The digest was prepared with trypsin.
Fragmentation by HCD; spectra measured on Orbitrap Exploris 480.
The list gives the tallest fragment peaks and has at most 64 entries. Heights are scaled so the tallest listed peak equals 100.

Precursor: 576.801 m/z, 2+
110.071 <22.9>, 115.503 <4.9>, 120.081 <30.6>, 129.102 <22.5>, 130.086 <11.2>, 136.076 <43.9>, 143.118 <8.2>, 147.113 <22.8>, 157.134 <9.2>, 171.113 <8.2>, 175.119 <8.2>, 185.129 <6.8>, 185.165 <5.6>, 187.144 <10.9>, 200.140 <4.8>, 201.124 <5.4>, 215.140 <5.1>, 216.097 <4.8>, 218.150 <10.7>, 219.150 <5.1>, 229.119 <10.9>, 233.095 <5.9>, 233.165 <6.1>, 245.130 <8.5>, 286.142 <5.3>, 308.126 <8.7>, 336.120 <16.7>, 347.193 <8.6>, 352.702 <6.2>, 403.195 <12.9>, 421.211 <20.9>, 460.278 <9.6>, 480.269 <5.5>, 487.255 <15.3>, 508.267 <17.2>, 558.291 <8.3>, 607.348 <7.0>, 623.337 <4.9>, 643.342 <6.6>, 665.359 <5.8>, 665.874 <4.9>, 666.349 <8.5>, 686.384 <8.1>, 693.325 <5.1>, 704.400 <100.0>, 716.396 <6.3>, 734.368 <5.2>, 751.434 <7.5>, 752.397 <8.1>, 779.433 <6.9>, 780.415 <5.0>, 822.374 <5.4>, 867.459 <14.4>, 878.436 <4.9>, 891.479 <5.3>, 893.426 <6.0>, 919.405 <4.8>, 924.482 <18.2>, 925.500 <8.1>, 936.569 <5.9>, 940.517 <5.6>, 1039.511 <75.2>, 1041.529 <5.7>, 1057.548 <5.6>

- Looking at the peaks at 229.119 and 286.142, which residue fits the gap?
  The distance between the peaks is 57.023, which fits the residue mass of glycine (G), 57.021.

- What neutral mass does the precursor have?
  The neutral mass is 1151.587 Da, from (m/z − 1.00728) × 2.

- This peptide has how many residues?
  The peptide has 10 residues.

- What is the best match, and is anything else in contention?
  LN(deam)GYPFLEAK
Confidence: 99%

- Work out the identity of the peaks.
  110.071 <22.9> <none>, 115.503 <4.9> <none>, 120.081 <30.6> <imm. F>, 129.102 <22.5> <y1-H2O>, 130.086 <11.2> <y1-NH3>, 136.076 <43.9> <imm. Y>, 143.118 <8.2> <none>, 147.113 <22.8> <y1>, 157.134 <9.2> <none>, 171.113 <8.2> <none>, 175.119 <8.2> <none>, 185.129 <6.8> <none>, 185.165 <5.6> <none>, 187.144 <10.9> <none>, 200.140 <4.8> <y2-H2O>, 201.124 <5.4> <a2>, 215.140 <5.1> <none>, 216.097 <4.8> <none>, 218.150 <10.7> <y2>, 219.150 <5.1> <none>, 229.119 <10.9> <b2>, 233.095 <5.9> <none>, 233.165 <6.1> <none>, 245.130 <8.5> <int(PF)>, 286.142 <5.3> <b3>, 308.126 <8.7> <none>, 336.120 <16.7> <int(N(deam)GY)>, 347.193 <8.6> <y3>, 352.702 <6.2> <y6++>, 403.195 <12.9> <none>, 421.211 <20.9> <none>, 460.278 <9.6> <y4>, 480.269 <5.5> <none>, 487.255 <15.3> <int(PFLE)>, 508.267 <17.2> <none>, 558.291 <8.3> <int(PFLEA)>, 607.348 <7.0> <y5>, 623.337 <4.9> <none>, 643.342 <6.6> <none>, 665.359 <5.8> <none>, 665.874 <4.9> <none>, 666.349 <8.5> <none>, 686.384 <8.1> <y6-H2O>, 693.325 <5.1> <b6>, 704.400 <100.0> <y6>, 716.396 <6.3> <none>, 734.368 <5.2> <none>, 751.434 <7.5> <none>, 752.397 <8.1> <none>, 779.433 <6.9> <none>, 780.415 <5.0> <none>, 822.374 <5.4> <none>, 867.459 <14.4> <y7>, 878.436 <4.9> <none>, 891.479 <5.3> <none>, 893.426 <6.0> <none>, 919.405 <4.8> <none>, 924.482 <18.2> <y8>, 925.500 <8.1> <none>, 936.569 <5.9> <none>, 940.517 <5.6> <none>, 1039.511 <75.2> <y9>, 1041.529 <5.7> <none>, 1057.548 <5.6> <none>

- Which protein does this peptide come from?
  H(+)/Cl(-) exchange transporter 5 (Clcn5, Q9WVD4), residues 634 to 643.

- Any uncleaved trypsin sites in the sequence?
  No missed sites.

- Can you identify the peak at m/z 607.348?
  m/z 607.348 corresponds to y5, i.e. the last 5 residues (FLEAK), charge 1+.

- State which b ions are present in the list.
  b2, b3 and b6.